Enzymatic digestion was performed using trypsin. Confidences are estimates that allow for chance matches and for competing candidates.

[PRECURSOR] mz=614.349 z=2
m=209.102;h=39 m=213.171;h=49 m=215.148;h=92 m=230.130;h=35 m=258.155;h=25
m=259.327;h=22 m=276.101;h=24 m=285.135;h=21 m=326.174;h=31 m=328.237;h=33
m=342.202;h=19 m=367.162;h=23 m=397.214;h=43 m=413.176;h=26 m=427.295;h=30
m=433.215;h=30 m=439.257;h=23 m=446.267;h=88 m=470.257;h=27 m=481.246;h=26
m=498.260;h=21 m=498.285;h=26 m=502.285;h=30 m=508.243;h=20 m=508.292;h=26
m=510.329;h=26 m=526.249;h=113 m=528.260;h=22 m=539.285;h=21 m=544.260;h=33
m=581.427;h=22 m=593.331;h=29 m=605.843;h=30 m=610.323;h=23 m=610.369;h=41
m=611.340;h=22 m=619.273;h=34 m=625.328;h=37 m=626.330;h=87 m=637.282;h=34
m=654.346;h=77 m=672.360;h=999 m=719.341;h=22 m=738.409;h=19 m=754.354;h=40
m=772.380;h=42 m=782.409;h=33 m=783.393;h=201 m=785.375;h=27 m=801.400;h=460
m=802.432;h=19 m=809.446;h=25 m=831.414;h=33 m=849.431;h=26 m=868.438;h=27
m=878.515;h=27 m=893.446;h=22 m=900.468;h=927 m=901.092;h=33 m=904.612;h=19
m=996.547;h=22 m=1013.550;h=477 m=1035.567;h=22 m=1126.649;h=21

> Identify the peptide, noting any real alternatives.
TLIVEPEGIEK [secure, 99%]

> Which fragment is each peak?
446.267 = y4, 672.360 = y6 +PE, 801.400 = y7 +E, 900.468 = y8 +V, 1013.550 = y9 +I, 1126.649 = y10 +L, 427.295 = b4, 654.346 = y6-H2O, 783.393 = y7-H2O, 996.547 = y9-NH3, 498.285 = y9-H2O^2+, 605.843 = precursor-NH3^2+, 326.174 = int. VEP, 342.202 = int. IVE, 439.257 = int. IVEP, 526.249 = int. PEGIE

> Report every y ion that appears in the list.
y4, y6, y7, y8, y9 and y10.